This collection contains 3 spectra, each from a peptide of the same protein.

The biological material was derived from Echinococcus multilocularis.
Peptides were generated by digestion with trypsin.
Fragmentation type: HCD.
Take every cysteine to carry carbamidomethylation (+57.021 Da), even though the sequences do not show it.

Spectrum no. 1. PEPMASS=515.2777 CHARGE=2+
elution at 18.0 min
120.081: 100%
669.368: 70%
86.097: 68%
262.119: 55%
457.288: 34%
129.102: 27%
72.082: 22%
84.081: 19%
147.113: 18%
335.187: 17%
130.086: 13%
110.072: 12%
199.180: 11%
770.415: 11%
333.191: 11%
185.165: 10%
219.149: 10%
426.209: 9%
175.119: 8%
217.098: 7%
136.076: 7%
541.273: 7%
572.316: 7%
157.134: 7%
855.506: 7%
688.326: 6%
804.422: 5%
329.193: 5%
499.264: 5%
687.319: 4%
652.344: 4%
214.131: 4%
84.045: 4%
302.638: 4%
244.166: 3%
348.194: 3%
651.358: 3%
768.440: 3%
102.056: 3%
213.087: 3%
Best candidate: GGFVPDGRPK (99%)
Assigned peaks:
m/z 72.082: immonium V
m/z 84.081: immonium K-NH3
m/z 120.081: immonium F
m/z 129.102: y1-H2O
m/z 130.086: y1-NH3
m/z 147.113: y1
m/z 213.087: int PD
m/z 214.131: int GR
m/z 244.166: y2
m/z 262.119: b3
m/z 335.187: y6 2+
m/z 426.209: int PDGR
m/z 457.288: y4
m/z 572.316: y5
m/z 651.358: y6-H2O
m/z 652.344: y6-NH3
m/z 669.368: y6
m/z 768.440: y7

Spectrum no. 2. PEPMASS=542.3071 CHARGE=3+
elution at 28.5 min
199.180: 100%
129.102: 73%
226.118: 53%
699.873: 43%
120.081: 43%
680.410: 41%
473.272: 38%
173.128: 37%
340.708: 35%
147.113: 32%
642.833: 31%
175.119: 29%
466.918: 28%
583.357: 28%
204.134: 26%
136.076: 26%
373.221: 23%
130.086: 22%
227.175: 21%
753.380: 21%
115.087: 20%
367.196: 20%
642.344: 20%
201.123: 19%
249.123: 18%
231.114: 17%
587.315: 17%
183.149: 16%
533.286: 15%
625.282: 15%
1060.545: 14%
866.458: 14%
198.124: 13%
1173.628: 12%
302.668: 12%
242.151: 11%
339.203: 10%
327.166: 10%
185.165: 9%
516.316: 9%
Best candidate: LLPQLGHLKEEYGK (99%)
Assigned peaks:
m/z 129.102: y1-H2O
m/z 130.086: y1-NH3
m/z 136.076: immonium Y
m/z 147.113: y1
m/z 198.124: int PQ-CO
m/z 199.180: a2
m/z 204.134: y2
m/z 226.118: int PQ
m/z 227.175: b2
m/z 242.151: int QL
m/z 339.203: int LPQ
m/z 367.196: y3
m/z 466.918: y12 3+
m/z 533.286: int PQLGH
m/z 587.315: y10 2+
m/z 625.282: y5
m/z 642.344: y11-H2O 2+
m/z 642.833: y11-NH3 2+
m/z 699.873: y12 2+
m/z 753.380: y6
m/z 866.458: y7
m/z 1060.545: y9
m/z 1173.628: y10

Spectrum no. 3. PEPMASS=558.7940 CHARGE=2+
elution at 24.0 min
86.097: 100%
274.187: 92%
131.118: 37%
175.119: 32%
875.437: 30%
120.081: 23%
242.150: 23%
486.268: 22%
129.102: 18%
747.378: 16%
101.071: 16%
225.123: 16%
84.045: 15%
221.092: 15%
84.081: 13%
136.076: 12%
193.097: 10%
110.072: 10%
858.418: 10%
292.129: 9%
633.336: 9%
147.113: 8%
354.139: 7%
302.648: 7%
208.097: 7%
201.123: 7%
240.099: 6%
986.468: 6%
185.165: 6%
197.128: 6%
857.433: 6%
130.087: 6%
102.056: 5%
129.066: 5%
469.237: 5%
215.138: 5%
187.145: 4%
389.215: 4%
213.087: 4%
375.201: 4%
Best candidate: LQQNFPDVR (99%)
Assigned peaks:
m/z 84.045: immonium Q-NH3
m/z 86.097: immonium L/I
m/z 101.071: immonium Q
m/z 120.081: immonium F
m/z 175.119: y1
m/z 213.087: int PD
m/z 225.123: b2-NH3
m/z 242.150: b2
m/z 274.187: y2
m/z 389.215: y3
m/z 469.237: y4-NH3
m/z 486.268: y4
m/z 633.336: y5
m/z 747.378: y6
m/z 857.433: y7-H2O
m/z 858.418: y7-NH3
m/z 875.437: y7
m/z 986.468: y8-NH3

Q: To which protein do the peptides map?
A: Exocyst complex component 3 (EmuJ_000970300, A0A068YBW3).

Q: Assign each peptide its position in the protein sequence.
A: GGFVPDGRPK (238-247), LLPQLGHLKEEYGK (531-544), LQQNFPDVR (692-700).

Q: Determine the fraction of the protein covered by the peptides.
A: They cover 4% of the protein, 33 of its 749 residues.